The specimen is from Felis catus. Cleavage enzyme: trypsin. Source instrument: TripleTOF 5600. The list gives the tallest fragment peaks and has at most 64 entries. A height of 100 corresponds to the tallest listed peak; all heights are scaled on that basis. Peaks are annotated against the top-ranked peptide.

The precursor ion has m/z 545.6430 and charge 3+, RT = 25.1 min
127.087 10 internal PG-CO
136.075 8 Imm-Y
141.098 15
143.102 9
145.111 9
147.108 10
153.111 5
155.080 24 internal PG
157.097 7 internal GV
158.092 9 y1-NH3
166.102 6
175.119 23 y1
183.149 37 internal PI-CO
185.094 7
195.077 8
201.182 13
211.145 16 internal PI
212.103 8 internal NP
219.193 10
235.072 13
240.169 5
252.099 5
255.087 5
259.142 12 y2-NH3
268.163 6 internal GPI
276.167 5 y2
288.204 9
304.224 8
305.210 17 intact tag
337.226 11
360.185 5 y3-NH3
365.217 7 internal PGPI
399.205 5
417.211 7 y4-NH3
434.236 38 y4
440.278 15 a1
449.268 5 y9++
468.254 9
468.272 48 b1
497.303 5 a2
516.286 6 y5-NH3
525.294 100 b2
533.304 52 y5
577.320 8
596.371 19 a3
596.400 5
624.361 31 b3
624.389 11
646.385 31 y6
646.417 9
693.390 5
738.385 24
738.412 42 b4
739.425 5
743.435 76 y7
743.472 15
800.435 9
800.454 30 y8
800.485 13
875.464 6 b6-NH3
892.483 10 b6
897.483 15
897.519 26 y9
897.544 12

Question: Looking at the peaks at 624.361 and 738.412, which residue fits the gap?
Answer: The two peaks differ by 114.051; this matches asparagine (N), residue mass 114.043.

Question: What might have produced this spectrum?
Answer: (+304.21)-YGVNPGPIVGTTR [99%]

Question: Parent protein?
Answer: Thymopoietin (TMPO, A0ABI7Z603), residues 127 to 139.